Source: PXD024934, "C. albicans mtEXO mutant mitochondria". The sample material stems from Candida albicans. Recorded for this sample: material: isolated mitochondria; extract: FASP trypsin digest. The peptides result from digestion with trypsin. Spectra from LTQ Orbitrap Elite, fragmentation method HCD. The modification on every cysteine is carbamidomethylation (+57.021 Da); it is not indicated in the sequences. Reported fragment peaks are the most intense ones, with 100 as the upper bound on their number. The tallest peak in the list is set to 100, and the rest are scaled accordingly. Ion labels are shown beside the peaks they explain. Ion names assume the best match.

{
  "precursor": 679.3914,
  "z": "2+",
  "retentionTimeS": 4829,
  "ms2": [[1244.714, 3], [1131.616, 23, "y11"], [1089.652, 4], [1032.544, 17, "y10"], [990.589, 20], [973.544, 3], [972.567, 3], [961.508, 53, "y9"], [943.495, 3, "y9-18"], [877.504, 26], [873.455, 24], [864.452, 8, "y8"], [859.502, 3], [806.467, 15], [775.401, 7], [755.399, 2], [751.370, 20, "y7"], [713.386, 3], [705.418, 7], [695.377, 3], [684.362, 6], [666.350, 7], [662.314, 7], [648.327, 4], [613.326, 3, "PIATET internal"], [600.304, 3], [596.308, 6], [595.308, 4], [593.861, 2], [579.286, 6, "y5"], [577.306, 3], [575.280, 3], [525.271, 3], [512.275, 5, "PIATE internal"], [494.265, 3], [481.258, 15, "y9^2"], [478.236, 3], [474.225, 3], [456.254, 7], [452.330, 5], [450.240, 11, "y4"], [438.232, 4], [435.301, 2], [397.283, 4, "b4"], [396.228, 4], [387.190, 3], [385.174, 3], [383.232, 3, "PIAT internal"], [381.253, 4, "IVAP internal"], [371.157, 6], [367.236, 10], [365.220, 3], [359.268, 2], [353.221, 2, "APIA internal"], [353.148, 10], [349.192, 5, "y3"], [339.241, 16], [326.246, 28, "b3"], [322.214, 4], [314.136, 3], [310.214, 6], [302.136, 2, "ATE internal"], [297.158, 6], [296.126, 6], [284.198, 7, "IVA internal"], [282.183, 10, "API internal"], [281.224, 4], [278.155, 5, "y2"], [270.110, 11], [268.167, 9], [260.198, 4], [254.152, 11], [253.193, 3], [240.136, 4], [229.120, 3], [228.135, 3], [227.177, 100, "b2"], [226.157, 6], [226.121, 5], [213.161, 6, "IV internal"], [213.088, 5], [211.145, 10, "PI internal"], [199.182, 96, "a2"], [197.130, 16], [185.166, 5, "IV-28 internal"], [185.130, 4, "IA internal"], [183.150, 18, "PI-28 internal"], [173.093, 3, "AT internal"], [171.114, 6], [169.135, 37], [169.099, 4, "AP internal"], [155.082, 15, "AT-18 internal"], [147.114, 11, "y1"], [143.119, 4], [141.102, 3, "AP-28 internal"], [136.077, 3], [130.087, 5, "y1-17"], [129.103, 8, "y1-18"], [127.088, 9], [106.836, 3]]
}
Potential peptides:
- IIVAPIATETAMK	90%
Mods: none | Elemental formula: C61H108N14O18S | Calculated monoisotopic mass: 1356.7687 Da | Explained intensity: 55% | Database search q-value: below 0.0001 | Protein: Large ribosomal subunit protein uL23 (RPL25, A0A1D8PPS1) | Residues: 62-74 | Precursor neutral mass: 1356.768 Da | Order not fixed by the main ion series: A7-T8
Further peaks fit a co-eluting peptide: LGPVLATGSTTVLK, 2+, precursor 678.91. Ions: 171.114 -> b2, 260.198 -> y2, 268.167 -> b3, 359.268 -> y3, 367.236 -> b4, 705.418 -> y7, 806.467 -> y8, 877.504 -> y9, 990.589 -> y10, 1089.652 -> y11